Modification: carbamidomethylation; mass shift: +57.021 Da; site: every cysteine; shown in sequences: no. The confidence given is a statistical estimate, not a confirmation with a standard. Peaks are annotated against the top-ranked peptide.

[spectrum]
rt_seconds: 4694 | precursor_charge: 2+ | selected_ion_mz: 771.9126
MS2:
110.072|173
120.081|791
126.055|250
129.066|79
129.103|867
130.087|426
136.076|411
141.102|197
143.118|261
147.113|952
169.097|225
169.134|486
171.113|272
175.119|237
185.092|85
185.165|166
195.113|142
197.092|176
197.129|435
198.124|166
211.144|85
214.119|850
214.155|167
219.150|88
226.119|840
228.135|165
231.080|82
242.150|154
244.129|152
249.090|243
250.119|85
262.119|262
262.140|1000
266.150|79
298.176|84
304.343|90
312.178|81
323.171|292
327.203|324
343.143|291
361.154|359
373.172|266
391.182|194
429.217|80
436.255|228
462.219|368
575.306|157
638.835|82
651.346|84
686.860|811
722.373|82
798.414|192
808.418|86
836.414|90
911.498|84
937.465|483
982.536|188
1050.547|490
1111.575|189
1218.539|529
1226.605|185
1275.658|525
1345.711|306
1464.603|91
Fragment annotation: 120.081 is imm(F); 129.103 is y1-H2O; 130.087 is y1-NH3; 143.118 is a2; 147.113 is y1; 171.113 is b2; 244.129 is y2-H2O; 262.140 is y2; 266.150 is internal-APP; 323.171 is internal-PPQ; 373.172 is y3-H2O; 391.182 is y3; 436.255 is internal-PPQI; 462.219 is y4; 575.306 is y5; 651.346 is internal-PPQITN; 686.860 is y12^2; 722.373 is y6; 836.414 is y7; 937.465 is y8; 1050.547 is y9; 1275.658 is y11
Rank 1: VAPPQITNFLAEDK
Conf.: 99%
Modified residues: none
Calculated mass: 1541.8090 Da
Matched intensity: 48%
Backbone bonds with an ion: 11 of 13
Order taken from the database: V1-A2, P4-Q5

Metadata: The protein sample was treated with trypsin for digestion. The mass spectrometer used for acquisition was Q Exactive.